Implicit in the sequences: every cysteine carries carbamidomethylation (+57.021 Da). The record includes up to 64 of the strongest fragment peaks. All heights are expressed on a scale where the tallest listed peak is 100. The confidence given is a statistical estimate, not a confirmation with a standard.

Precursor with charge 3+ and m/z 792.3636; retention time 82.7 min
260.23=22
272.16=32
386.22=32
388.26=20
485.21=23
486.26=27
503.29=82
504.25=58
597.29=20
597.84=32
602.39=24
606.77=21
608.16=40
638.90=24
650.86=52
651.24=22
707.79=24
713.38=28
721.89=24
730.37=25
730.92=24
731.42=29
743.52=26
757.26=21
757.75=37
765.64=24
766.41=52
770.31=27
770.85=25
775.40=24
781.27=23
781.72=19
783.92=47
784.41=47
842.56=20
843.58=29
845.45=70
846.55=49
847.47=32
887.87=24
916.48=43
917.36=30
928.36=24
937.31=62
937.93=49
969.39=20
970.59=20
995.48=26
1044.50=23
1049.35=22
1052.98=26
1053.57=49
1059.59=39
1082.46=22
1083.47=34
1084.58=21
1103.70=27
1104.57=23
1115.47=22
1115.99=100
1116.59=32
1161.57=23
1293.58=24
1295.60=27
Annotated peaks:
503.29	y4
845.45	y7
937.31	b18 2+
846.55	y7 13C
916.48	y8
917.36	y8 13C
713.38	y6-NH3
486.26	y4-NH3
770.31	b8
730.37	y6 or b14 2+
602.39	y5
887.87	b17 2+
1293.58	y11
485.21	b10 2+ or y4-H2O
260.23	y2
1082.46	b11
606.77	b12 2+
969.39	b10
388.26	y3
597.29	b12-H2O 2+
Ranked matches:
#1 AGGHFGDQQAIEM[Oxidation]TADQVDQLK (near certain)
Modified residues: oxidation on M13 | Error: -7.1 ppm | Matched intensity: 32% | Backbone bonds with an ion: 10 of 21 | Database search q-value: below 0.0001 | Protein: Alanine--tRNA ligase (AB1Y20_018732, A0AB34JSZ8) | Taxon: Prymnesium parvum

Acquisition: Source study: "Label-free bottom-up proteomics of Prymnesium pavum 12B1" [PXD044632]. The biological material was derived from Prymnesium parvum. Conditions of this sample: strain: 12B1; material: lyophilized cell pellet; extract: tryptic peptides (urea/SDS lysate). The protein sample was treated with trypsin for digestion. Acquisition details: instrument Orbitrap Fusion, fragmentation CID. Fragment m/z values are accurate only to about 0.5.